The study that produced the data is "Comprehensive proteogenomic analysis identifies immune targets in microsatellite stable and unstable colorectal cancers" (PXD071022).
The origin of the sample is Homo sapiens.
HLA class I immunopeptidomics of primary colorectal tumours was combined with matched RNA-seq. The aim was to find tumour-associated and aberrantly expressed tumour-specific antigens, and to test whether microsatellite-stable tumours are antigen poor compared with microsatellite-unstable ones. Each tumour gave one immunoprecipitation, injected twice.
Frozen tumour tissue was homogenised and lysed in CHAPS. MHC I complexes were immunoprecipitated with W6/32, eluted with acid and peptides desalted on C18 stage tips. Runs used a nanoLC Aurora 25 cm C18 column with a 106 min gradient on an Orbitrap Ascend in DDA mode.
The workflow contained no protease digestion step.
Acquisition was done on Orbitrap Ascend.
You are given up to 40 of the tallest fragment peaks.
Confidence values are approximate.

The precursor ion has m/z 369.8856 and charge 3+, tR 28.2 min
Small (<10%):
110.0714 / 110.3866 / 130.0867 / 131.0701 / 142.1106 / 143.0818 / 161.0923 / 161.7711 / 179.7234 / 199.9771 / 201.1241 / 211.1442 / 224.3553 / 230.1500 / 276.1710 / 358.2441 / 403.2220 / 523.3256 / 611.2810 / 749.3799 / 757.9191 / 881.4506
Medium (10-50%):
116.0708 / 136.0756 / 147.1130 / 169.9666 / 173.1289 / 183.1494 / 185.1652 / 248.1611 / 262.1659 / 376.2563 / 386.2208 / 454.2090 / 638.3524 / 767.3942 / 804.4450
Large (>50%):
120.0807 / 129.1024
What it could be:
1) KVIEDFKTK (99%)
Modified residues: none | Molecular formula: C51H86N12O15 | Calculated monoisotopic mass: 1106.6336 Da | Precursor mass error: +1.3 ppm | Share of listed intensity explained: 60% | Bond coverage: 6 of 8 | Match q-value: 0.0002 | From protein: V-type proton ATPase subunit C 2 (ATP6V1C2, Q8NEY4) | Organism: Homo sapiens | Stretches of unproven order: K1-I3
Fragment assignments:
m/z 116.07: y2-NH3^2
m/z 120.08: Imm-F
m/z 129.10: y1-H2O
m/z 130.09: y1-NH3
m/z 147.11: y1
m/z 211.14: b2-NH3
m/z 230.15: y2-H2O
m/z 248.16: y2
m/z 262.17: y4^2
m/z 276.17: int(FK)
m/z 358.24: y3-H2O
m/z 376.26: y3
m/z 523.33: y4
m/z 638.35: y5
m/z 749.38: y6-H2O
m/z 767.39: y6